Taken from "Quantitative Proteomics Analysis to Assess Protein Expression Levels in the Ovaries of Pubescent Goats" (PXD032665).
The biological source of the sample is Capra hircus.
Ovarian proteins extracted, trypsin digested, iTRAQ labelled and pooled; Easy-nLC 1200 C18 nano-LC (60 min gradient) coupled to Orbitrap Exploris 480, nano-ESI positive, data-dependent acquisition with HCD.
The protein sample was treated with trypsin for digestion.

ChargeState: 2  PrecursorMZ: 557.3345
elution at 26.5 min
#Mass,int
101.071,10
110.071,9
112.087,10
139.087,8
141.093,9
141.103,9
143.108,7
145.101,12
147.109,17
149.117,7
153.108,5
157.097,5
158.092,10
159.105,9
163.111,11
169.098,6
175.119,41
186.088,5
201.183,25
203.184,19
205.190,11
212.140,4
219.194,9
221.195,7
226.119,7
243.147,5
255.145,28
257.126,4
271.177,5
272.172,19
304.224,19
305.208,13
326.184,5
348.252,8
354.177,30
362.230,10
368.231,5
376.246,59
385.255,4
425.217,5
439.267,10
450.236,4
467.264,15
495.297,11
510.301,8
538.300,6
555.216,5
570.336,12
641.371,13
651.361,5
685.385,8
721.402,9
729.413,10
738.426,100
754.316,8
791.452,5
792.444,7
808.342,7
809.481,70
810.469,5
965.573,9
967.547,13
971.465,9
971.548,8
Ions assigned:
101.071: Q immonium
112.087: R-NH3 immonium
158.092: y_1-NH3
175.119: y_1
226.119: internal PAG
255.145: y_2-NH3
257.126: internal AGQ
272.172: y_2
348.252: a_1
354.177: internal PAGQ
368.231: y_3-NH3
376.246: b_1
385.255: y_3
467.264: internal PAGQL
570.336: y_5
641.371: y_6
721.402: y_7-NH3
729.413: b_5
738.426: y_7
Best hit: (itraq8)-APAGQLPR - 99%
Modifications: an iTRAQ 8-plex tag on the N-terminus
Molecular formula: C42[13C]7H84N15[15N]O13
Theoretical neutral mass: 1112.6609 Da
Precursor mass error: -5.8 ppm
Bonds covered: 6 of 7
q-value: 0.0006
Observed mass: 1112.654 Da